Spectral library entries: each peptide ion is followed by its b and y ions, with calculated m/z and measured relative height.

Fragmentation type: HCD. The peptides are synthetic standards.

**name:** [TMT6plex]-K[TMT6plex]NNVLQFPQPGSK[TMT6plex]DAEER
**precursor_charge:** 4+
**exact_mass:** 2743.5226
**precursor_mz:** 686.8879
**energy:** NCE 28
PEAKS
(175.119,32) "y1"
(294.218,6) "b1(2+)"
(304.162,58) "y2"
(351.239,4) "b2(2+)"
(408.261,19) "b3(2+)"
(457.795,51) "b4(2+)"
(481.586,10) "y11(3+)"
(504.241,33) "y4"
(514.337,55) "b5(2+)"
(532.283,4) "y7(2+)"
(578.366,85) "b6(2+)"
(587.428,3) "b1"
(609.320,33) "y9(2+)"
(651.900,100) "b7(2+)"
(709.428,4) "b13(3+)"
(721.875,82) "y11(2+)"
(747.770,37) "b14(3+)"
(764.456,26) "b9(2+)"
(795.410,28) "y12(2+)"
(814.463,39) "b16(3+)"
(857.478,20) "b17(3+)"
(859.439,17) "y13(2+)"
(915.981,28) "y14(2+)"
(965.515,4) "y15(2+)"
(1155.725,4) "b6"
(1217.632,6) "y9"
(1302.793,4) "b7"
$$$$

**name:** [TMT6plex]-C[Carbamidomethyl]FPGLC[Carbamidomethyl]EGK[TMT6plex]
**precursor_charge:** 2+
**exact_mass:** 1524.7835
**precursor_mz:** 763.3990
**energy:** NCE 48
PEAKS
(376.276,12) "y1"
(390.201,100) "b1"
(433.297,22) "y2"
(537.269,16) "b2"
(562.340,8) "y3"
(634.322,3) "b3"
(691.344,9) "b4"
(722.370,6) "y4"
(804.428,2) "b5"
(835.455,1) "y5"
(892.476,3) "y6"
(989.529,5) "y7"
$$$$

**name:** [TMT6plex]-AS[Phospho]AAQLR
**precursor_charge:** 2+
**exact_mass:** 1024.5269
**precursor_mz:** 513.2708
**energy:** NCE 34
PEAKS
(175.119,100) "y1"
(288.203,30) "y2"
(301.207,15) "b1"
(416.262,15) "y3"
(487.299,14) "y4"
(558.336,26) "y5"
(610.280,15) "b4"
(738.339,9) "b5"
(851.423,8) "b6"
$$$$

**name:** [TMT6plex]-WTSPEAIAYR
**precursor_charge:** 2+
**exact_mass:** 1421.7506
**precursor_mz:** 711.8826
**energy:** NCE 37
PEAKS
(175.119,93) "y1"
(338.182,15) "y2"
(409.219,17) "y3"
(410.222,3) "y7(2+)"
(416.250,60) "b1"
(517.297,34) "b2"
(522.303,9) "y4"
(593.341,62) "y5"
(604.329,57) "b3"
(722.383,5) "y6"
(819.436,49) "y7"
(830.425,74) "b5"
(901.462,100) "b6"
(906.468,40) "y8"
(1007.516,86) "y9"
(1014.546,29) "b7"
(1085.583,25) "b8"
(1248.646,20) "b9"
$$$$